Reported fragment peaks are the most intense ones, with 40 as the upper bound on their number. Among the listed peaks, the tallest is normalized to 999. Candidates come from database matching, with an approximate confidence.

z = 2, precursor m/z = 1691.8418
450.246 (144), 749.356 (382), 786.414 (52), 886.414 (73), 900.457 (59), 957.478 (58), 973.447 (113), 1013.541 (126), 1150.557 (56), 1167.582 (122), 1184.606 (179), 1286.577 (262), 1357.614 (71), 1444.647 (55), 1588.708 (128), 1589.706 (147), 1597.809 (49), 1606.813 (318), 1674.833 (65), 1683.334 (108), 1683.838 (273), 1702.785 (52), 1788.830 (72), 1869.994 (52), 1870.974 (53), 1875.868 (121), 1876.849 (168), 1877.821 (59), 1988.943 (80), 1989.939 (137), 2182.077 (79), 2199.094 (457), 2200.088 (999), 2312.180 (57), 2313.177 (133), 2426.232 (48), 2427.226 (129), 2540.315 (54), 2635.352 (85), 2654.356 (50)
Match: GNPGFSGLNLNIPILSSLGSSAPSESHPSDFQR [90%]
PTMs: none
Elemental formula: C147H228N42O50
Calculated monoisotopic mass: 3381.6589 Da
Precursor error: +3.0 ppm
Protein's organism: Homo sapiens
Observed mass: 3381.669 Da
Peak annotations: y3+ at 450.246 | y6+ at 749.356 | y7+ at 886.414 | y8+ at 973.447 | y11+ at 1286.577 | y12+ at 1357.614 | y13+ at 1444.647 | y15+ at 1588.708 | y17+ at 1788.830 | y18+ at 1875.868 | y19+ at 1988.943 | y21+ at 2199.094 | y22+ at 2312.180 | y23+ at 2426.232 | b10+ at 957.478 | b12+ at 1184.606 | y21-NH3+ at 2182.077 | y25-H2O+ at 2635.352 | y31-NH3++ at 1597.809 | b12-NH3+ at 1167.582 | p-NH3++ at 1683.334 | y15+ iso1 at 1589.706 | p-NH3++ iso1 at 1683.838 | y19+ iso1 at 1989.939 | y21+ iso1 at 2200.088 | y22+ iso1 at 2313.177 | y23+ iso1 at 2427.226

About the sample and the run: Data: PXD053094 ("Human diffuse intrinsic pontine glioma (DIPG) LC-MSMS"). The sample analysed here came from Homo sapiens. Sample details: material: anti-Flag immunoprecipitate from whole-cell lysate; extract: Flag affinity pull-down, SDS-PAGE gel bands. Digestion: trypsin. Spectra from Q Exactive HF, fragmentation method HCD.